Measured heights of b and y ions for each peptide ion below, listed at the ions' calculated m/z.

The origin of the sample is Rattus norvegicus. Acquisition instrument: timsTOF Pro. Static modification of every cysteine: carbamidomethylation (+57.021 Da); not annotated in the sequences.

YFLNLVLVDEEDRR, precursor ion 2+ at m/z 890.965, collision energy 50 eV
311.139	100	b2+
331.220	66	y2+
424.223	76	b3+
446.247	35	y3+
538.266	77	b4+
651.350	48	b5+
704.332	66	y5+
750.419	41	b6+
819.359	87	y6+
863.503	62	b7+
918.428	47	y7+
1031.512	50	y8+
1130.580	58	y9+
1450.710	40	b12+

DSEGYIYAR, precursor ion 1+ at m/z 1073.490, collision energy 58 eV
246.156	5	y2+
332.109	28	b3+
389.130	25	b4+
409.219	11	y3+
522.303	47	y4+
552.194	59	b5+
665.278	47	b6+
685.367	23	y5+
742.388	84	y6+
828.341	39	b7+
871.431	26	y7+
899.378	38	b8+
958.463	100	y8+

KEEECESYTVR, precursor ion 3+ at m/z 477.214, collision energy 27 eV
274.187	20	y2+
375.235	44	y3+
387.187	47	b3+
516.230	45	b4+
538.298	44	y4+
625.330	100	y5+
676.261	54	b5+
754.373	50	y6+
805.303	36	b6+
892.335	30	b7+
914.404	6	y7+

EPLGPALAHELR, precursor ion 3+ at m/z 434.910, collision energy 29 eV
288.203	46	y2+
313.174	34	y5++
369.716	26	y6++
405.235	58	y7++
417.246	33	y3+
453.761	43	y8++
482.272	55	y9++
554.305	43	y4+
625.342	100	y5+
738.426	69	y6+
809.463	28	y7+
906.516	28	y8+
963.537	20	y9+

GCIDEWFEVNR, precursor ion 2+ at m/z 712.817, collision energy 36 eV
289.162	22	y2+
331.143	37	b3+
388.230	29	y3+
446.170	15	b4+
517.273	32	y4+
575.213	56	b5+
664.341	100	y5+
761.292	66	b6+
850.421	24	y6+
979.463	64	y7+
1094.490	31	y8+
1207.574	12	y9+